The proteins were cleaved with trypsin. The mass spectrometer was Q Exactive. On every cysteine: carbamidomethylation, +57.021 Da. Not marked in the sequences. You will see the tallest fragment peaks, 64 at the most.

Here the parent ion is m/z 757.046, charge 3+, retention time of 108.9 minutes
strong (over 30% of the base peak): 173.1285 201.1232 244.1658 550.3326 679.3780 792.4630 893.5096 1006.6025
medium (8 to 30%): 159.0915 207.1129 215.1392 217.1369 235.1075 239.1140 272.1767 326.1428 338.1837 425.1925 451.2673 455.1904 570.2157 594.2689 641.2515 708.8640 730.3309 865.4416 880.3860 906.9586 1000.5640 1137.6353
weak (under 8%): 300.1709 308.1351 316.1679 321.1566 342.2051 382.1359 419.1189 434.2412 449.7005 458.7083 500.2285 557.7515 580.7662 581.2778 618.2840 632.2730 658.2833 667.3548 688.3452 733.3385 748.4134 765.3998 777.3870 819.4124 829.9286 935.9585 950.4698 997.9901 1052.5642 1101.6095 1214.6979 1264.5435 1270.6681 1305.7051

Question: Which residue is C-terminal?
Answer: R (arginine).

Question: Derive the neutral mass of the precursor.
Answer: Neutral mass = 3 × (m/z − 1.00728) = 2268.116 Da.

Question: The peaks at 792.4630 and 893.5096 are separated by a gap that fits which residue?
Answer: Here the gap is 101.0466, a match for threonine (T) with its residue mass of 101.0477.

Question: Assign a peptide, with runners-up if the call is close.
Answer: TSHEDAKESFMLTIEVLYR (99%)

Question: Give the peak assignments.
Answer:
mz,ion
207.11,int. SF-CO
215.14,int. LT
235.11,int. SF
308.14,b3-H2O
321.16,y2-NH3
326.14,b3
338.18,y2
342.21,int. IEV
382.14,int. HED
434.24,y3-NH3
449.70,b8 2+
451.27,y3
455.19,b4
550.33,y4
557.75,b10-H2O 2+
570.22,b5
632.27,b11 2+
641.25,b6
679.38,y5
730.33,b13-H2O 2+
792.46,y6
880.39,b8-H2O
893.51,y7
1006.60,y8
1137.64,y9

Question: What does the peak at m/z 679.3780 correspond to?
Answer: m/z 679.3780 is assigned as y5, that is, the last 5 residues (EVLYR), charge 1+.

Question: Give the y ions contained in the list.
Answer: y2, y3, y4, y5, y6, y7, y8 and y9.

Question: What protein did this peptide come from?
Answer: Complement C3 (LOC106595495, A0A1S3QRL5), residues 1374 to 1392; it is shared, with other genes numbering 3.